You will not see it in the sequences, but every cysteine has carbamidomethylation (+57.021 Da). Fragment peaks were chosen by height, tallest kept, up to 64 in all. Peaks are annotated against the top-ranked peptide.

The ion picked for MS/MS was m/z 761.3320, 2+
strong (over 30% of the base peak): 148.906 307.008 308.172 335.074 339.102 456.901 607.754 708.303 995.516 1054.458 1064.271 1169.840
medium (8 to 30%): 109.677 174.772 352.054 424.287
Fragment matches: 308.17 b3, 607.75 y9++, 1054.46 y8
Assignment: LGHCPYHQHGCR, weak
Neutral mass: 1520.649 Da

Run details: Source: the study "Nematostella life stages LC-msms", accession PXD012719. Sample organism: Nematostella vectensis. Enzyme: trypsin. Tandem mass spectra were obtained on Q Exactive by means of HCD fragmentation.